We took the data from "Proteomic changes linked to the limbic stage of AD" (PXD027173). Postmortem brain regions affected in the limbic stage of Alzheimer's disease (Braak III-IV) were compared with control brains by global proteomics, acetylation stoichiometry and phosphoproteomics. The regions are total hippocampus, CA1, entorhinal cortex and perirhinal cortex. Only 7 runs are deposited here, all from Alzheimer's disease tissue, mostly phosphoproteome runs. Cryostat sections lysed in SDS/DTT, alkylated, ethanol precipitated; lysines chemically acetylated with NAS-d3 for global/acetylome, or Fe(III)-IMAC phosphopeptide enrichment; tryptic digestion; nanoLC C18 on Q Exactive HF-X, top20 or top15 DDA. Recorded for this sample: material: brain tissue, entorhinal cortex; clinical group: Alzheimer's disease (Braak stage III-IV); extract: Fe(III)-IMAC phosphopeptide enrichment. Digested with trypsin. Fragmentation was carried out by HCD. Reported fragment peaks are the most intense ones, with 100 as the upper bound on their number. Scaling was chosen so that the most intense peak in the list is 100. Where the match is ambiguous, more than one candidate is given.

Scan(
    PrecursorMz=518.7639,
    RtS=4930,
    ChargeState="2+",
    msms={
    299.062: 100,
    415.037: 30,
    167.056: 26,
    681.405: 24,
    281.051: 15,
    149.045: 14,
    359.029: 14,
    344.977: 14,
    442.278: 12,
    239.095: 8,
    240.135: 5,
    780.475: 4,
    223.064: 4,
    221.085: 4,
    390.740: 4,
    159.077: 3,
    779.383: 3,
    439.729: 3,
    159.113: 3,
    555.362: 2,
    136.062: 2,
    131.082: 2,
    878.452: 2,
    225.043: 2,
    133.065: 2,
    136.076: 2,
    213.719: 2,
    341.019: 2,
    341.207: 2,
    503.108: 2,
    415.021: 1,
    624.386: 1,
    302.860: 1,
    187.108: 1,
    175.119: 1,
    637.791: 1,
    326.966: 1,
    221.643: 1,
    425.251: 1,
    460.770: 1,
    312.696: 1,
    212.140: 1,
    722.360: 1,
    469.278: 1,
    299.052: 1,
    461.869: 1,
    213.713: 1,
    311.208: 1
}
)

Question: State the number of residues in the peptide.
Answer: Length: 10 residues.

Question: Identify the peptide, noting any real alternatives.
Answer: ASVGS(+79.97)LPGLR 99%

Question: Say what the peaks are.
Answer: 131.082 is a2, 159.077 is b2, 175.119 is y1, 240.135 is b3-H2O, 312.696 is y6-H3PO4++, 341.207 is y7-H3PO4++, 390.740 is y8-H3PO4++, 425.251 is y4-NH3, 439.729 is y8++, 442.278 is y4, 555.362 is y5, 624.386 is y6-H3PO4, 681.405 is y7-H3PO4, 722.360 is y6, 779.383 is y7, 780.475 is y8-H3PO4, 878.452 is y8

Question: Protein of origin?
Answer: G-protein-signaling modulator 1 (GPSM1, Q86YR5), residues 568 to 577.